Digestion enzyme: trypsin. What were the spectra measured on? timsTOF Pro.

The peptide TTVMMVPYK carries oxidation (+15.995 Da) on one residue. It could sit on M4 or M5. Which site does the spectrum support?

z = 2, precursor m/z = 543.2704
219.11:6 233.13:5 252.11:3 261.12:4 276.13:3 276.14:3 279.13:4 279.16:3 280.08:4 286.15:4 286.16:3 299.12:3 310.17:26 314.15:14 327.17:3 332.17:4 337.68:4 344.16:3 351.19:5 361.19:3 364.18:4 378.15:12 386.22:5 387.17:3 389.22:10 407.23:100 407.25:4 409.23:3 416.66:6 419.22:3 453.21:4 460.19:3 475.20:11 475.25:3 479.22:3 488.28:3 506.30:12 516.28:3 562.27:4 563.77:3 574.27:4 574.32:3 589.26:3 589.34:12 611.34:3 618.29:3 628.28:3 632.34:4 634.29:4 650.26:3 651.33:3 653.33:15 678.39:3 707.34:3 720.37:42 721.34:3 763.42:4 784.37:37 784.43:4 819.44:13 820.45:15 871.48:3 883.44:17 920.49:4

Compatible with y5++ at 327.17 and y5 at 653.33: M5. Not compatible: M4. Assigned site M5: TTVMM(ox)VPYK.

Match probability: 99%
Peak assignments:
261.12: int PY
310.17: y2
327.17: y5++
332.17: int TVM
344.16: int M(ox)VP
389.22: y3-H2O
407.23: y3
475.20: int MM(ox)VP
506.30: y4
653.33: y5
720.37: y6-CH4SO
784.37: y6
819.44: y7-CH4SO
883.44: y7
920.49: y8-CH4SO